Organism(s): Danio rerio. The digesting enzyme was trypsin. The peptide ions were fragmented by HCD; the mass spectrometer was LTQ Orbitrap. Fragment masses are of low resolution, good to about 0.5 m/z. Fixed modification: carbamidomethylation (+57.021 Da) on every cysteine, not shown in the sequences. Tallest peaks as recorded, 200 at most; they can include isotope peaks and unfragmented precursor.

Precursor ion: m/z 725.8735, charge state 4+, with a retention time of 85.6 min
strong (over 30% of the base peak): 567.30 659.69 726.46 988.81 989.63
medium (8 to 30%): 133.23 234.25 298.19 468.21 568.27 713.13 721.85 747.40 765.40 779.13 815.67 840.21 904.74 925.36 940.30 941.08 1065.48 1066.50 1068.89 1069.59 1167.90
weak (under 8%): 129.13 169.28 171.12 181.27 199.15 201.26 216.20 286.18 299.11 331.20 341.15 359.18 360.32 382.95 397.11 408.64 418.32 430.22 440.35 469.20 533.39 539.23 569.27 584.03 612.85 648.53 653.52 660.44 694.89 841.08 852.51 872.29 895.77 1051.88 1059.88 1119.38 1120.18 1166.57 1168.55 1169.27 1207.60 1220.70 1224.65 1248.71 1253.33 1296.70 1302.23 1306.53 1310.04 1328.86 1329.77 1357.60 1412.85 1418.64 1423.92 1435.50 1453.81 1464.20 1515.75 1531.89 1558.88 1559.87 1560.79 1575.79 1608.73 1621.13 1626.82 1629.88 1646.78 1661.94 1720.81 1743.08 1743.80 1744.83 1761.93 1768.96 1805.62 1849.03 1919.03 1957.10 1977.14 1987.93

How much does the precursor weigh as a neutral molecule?
2899.465 Da. Working: subtract the proton mass 1.00728 from the m/z, then multiply by 4.

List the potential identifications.
HCVAVPTCPAELLRPIHETATEAISK 99%

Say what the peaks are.
129.13	y1-H2O
199.15	b3 2+
216.20	y2-H2O
234.25	y2
298.19	b2
360.32	y7 2+
397.11	b3
418.32	y4
468.21	b4
469.20	b4 M+1
567.30	b5
568.27	b5 M+1
648.53	y6
659.69	y18 3+
713.13	y19 3+
747.40	b7-H2O
765.40	b7
779.13	y21 3+
840.21	y15 2+
904.74	y16 2+
925.36	b8
940.30	y17 2+
988.81	y18 2+
1065.48	a10
1068.89	y19 2+
1069.59	y10-NH3
1119.38	y20 2+
1167.90	y21 2+
1168.55	b21-H2O 2+

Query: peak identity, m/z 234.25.
m/z 234.25 corresponds to y2, i.e. the last 2 residues (SK), charge 1+.

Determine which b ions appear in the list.
b2, b3, b4, b5, b7 and b8.